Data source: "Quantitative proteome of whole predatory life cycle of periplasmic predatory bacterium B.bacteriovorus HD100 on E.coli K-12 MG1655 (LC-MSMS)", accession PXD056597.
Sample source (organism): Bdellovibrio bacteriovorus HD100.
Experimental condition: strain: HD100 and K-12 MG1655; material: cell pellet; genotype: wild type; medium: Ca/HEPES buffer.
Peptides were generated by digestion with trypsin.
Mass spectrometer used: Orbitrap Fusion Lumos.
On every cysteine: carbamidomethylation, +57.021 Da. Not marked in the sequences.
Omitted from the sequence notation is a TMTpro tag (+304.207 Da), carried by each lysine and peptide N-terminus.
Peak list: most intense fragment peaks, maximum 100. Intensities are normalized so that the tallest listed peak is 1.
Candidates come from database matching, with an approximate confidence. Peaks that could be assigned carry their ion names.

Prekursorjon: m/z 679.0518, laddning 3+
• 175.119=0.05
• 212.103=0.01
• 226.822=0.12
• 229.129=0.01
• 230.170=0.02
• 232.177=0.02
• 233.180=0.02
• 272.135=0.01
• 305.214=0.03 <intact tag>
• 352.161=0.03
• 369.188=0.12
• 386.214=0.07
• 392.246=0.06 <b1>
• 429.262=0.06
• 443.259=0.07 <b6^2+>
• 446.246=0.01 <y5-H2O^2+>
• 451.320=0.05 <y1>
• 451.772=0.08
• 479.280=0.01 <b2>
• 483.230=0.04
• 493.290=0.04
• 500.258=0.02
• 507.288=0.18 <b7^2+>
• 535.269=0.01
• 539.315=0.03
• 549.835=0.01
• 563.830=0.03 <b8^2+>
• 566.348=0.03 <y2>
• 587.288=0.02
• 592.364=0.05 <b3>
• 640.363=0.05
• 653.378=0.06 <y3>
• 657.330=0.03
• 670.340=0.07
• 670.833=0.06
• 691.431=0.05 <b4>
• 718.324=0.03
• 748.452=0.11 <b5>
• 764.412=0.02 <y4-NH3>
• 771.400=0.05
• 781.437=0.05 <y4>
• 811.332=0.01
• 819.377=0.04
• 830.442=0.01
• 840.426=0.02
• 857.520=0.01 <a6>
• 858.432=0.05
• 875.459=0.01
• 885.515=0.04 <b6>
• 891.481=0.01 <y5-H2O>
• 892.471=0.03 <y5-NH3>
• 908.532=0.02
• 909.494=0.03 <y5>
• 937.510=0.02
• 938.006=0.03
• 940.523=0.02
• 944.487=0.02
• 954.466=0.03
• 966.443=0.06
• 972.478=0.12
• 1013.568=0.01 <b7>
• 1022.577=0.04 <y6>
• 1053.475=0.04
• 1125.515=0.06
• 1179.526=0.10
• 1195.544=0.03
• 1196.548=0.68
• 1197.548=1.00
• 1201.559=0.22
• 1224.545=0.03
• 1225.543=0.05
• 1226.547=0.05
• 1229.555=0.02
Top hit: SSLVGHQIQQSDK, confident, 99%
Theoretical neutral mass: 2034.1355 Da
Mass error: -0.9 ppm
Bond coverage: 12 of 12
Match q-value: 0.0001
Source protein: Acetylornithine/succinyldiaminopimelate aminotransferase (argD, Q6MRF9)
Residues: 2-14
Organism: Bdellovibrio bacteriovorus
Likely interfering peptide: SFTMSNPNR/2 at m/z 679.35, with y1 175.119, y3 386.214, y4 500.258, b2 539.315, y5 587.288, b3 640.363, b4 771.400, y7 819.377, b5 858.432, y8 966.443, b6 972.478